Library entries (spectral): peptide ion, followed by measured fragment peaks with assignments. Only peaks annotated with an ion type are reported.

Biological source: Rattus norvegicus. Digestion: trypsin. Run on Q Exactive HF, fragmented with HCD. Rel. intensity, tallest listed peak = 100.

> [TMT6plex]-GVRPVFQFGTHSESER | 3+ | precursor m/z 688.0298
	175.119 ... 100 "y1"
	682.354 ... 94 "prec-NH3^3+"
	230.171 ... 78 "whole tag"
	682.023 ... 56 "prec-H2O^3+"
	110.072 ... 52 "immonium H"
	944.478 ... 25 "b15^2+"
	120.081 ... 23 "immonium F"
	902.400 ... 23 "y8"
	391.193 ... 22 "y3"
	507.306 ... 15 "b7^2+"
	607.268 ... 15 "y5"
	1049.465 ... 14 "y9"
	101.071 ... 13 "immonium Q"
	721.459 ... 11 "b5-NH3"
	676.346 ... 11 "internal-PVFQFG"
	271.683 ... 11 "b3^2+"
	935.974 ... 11 "b15-NH3^2+"
	659.879 ... 10 "b10^2+"
	744.332 ... 10 "y6"
	870.952 ... 9 "b14-H2O^2+"
	158.092 ... 8 "y1-NH3"
	609.357 ... 8 "b9^2+"
	112.087 ... 8 "immonium R-NH3"
	935.466 ... 8 "b15-H2O^2+"
	372.670 ... 7 "y6^2+"
	525.330 ... 7 "b3-NH3"
Certainty: very strong, 99%

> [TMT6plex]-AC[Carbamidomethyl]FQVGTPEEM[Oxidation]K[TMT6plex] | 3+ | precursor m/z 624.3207
	376.276 ... 100 "y1"
	230.171 ... 85 "whole tag"
	736.368 ... 44 "b4"
	120.081 ... 31 "immonium F"
	439.729 ... 30 "y5^2+"
	461.236 ... 26 "b2"
	892.462 ... 23 "b6"
	608.312 ... 22 "b3"
	814.450 ... 21 "y5-CH4SO"
	878.446 ... 21 "y5"
	835.433 ... 19 "b5"
	652.358 ... 16 "y3"
	101.072 ... 14 "immonium Q"
	523.311 ... 12 "y2"
	993.508 ... 12 "b7"
	588.357 ... 11 "y3-CH4SO"
	407.729 ... 8 "y5-CH4SO^2+"
	781.395 ... 7 "y4"
	708.366 ... 6 "a4"
	717.402 ... 6 "y4-CH4SO"
	763.396 ... 6 "y4-H2O"
	356.149 ... 6 "internal-PEE"
Certainty: very strong, 99%